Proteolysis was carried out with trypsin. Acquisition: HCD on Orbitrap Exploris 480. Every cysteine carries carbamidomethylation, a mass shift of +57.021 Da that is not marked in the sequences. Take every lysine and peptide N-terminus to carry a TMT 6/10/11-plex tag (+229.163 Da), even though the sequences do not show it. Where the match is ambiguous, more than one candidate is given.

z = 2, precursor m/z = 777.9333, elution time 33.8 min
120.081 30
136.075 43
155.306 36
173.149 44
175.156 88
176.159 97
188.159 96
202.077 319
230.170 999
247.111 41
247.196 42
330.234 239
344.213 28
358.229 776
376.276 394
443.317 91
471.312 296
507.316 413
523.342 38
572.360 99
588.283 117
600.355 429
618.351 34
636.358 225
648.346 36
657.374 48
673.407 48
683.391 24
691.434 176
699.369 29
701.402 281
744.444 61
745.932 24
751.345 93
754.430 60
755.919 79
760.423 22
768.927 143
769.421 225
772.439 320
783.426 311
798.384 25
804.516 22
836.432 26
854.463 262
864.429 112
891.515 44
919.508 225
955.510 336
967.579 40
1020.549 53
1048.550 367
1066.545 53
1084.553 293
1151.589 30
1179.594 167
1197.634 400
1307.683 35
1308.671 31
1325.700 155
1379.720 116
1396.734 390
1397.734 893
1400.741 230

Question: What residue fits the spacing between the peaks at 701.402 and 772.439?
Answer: Gap of 71.037 observed, consistent with residue mass 71.037 for alanine (A).

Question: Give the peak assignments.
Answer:
376.276 y1
507.316 y2
636.358 y3
783.426 y4
854.463 y5
955.510 y6
1084.553 y7
1197.634 y8
358.229 b1
471.312 b2
600.355 b3
701.402 b4
772.439 b5
919.508 b6
1048.550 b7
1179.594 b8
618.351 y3-H2O
1066.545 y7-H2O
683.391 b4-H2O
754.430 b5-H2O
330.234 a1
443.317 a2
572.360 a3
673.407 a4
744.444 a5
891.515 a6
1020.549 a7
1151.589 a8
768.927 parent-H2O++
769.421 parent-NH3++
120.081 imm(F)
230.170 whole tag

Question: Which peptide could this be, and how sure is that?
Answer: {"QLETAFEMK": 0.99}

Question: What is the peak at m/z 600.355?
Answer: That peak, m/z 600.355, is b3: the first 3 residues (QLE), charge 1+.

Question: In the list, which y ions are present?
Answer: y1, y2, y3, y4, y5, y6, y7 and y8.

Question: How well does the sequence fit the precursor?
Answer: The error is -0.6 ppm relative to the theoretical m/z of 777.9337.

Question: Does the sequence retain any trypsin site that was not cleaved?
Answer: There are none.